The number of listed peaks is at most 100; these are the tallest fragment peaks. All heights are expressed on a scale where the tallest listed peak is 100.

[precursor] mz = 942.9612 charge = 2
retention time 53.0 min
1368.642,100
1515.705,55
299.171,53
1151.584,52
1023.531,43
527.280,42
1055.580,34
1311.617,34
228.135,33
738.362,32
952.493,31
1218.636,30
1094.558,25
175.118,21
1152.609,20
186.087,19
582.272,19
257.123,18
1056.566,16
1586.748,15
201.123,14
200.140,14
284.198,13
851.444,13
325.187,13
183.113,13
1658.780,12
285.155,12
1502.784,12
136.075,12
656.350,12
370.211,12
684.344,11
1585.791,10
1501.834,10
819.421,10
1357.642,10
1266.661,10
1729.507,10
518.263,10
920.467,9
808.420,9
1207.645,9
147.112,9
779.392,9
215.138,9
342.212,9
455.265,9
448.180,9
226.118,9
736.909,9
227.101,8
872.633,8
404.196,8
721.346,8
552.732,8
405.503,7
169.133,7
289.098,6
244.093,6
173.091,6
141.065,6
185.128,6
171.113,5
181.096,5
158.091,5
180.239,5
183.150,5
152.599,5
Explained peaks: y1 at 175.118 | y4 at 582.272 | y6 at 738.362 | y7 at 851.444 | y8 at 952.493 | y9 at 1023.531 | y10 at 1094.558 | y11 at 1151.584 | y12 at 1311.617 | y13 at 1368.642 | y14 at 1515.705 | y15 at 1586.748 | b2 at 228.135 | b3 at 299.171 | b4 at 370.211 | y1-NH3 at 158.091 | a2 at 200.140 | a4 at 342.212 | int(AT) at 173.091 | int(NA) at 186.087 | int(TI) at 215.138 | int(NAA) at 257.123 | int(C[+57.0215]GA) at 289.098 | int(NAAF) at 404.196
Leading candidate: INAAFGC[+57.0215]GAATIGVMFER, 99%
Molecular formula: C82H129N23O24S2 | Mass error: +3.0 ppm | Bonds covered: 13 of 17 | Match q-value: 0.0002 | From protein: Trans-2-enoyl-CoA reductase [NADH] (fabV, B0MCC2) | Protein positions: 59-76 | Observed mass: 1883.908 Da | Order taken from the database: I1-N2, G13-V14, M15-E17
Probable second peptide in the scan: IGLVNAVYPQAELLDAAK (2+, m/z 943.03): y1 at 147.112 | b2 at 171.113 | b3 at 284.198 | y10 at 1055.580 | y11 at 1218.636 | y14 at 1502.784

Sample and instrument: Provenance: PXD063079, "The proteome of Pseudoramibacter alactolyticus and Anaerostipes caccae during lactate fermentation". Species listed for the study: Anaerostipes caccae and Pseudoramibacter alactolyticus. Mid-exponential cell pellets lysed by bead beating in deoxycholate/B-PER, TCA precipitation, reduction/alkylation, trypsin digestion, C18 tip cleanup; label-free nanoLC-MS/MS on Q Exactive, C18, positive mode, Top10 DDA. Experimental condition: material: cells; time: mid-exponential phase. Protease: trypsin. Instrument and fragmentation method: Q Exactive, HCD.